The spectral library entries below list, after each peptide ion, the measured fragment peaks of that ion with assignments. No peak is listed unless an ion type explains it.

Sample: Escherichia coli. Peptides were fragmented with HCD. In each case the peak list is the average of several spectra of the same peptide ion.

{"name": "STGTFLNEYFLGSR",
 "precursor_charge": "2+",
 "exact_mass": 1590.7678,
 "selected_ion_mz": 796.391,
 "peakList": [[120.081,1000,"imm(F)"],[136.075,286,"imm(Y)"],[158.092,131,"y1-NH3"],[161.092,140,"a2"],[171.076,193,"b2-H2O"],[175.119,287,"y1"],[189.087,197,"b2"],[228.098,162,"b3-H2O"],[302.143,102,"y3-NH3"],[319.172,231,"y3"],[329.147,141,"b4-H2O"],[357.176,79,"int. LNE"],[407.155,134,"int. NEY"],[432.255,132,"y4"],[579.320,140,"y5"],[742.385,293,"y6"],[871.429,183,"y7"],[968.451,70,"y8-NH3"],[985.472,469,"y8"],[1098.556,325,"y9"],[1245.628,179,"y10"]]}
Estimated probability: 0.99

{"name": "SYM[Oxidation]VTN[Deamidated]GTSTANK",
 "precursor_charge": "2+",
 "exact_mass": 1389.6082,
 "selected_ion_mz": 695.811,
 "peakList": [[129.102,223,"y1-H2O"],[130.086,62,"y1-NH3"],[136.076,91,"imm(Y)"],[147.113,136,"y1"],[219.116,421,"int. M[Oxidation]V-CO"],[223.108,568,"a2"],[247.111,209,"int. M[Oxidation]V"],[251.102,177,"b2"],[261.156,154,"y2"],[332.194,104,"y3"],[334.140,103,"b3-CH4SO"],[348.157,85,"int. M[Oxidation]VT"],[398.138,553,"b3"],[520.272,102,"y5"],[663.811,95,"precursor-CH4SO(2+)"],[678.340,337,"y7"],[793.369,561,"y8"],[876.406,110,"y9-H2O"],[894.416,1000,"y9"],[993.485,447,"y10"],[1140.518,103,"y11"]]}
Estimated probability: 0.99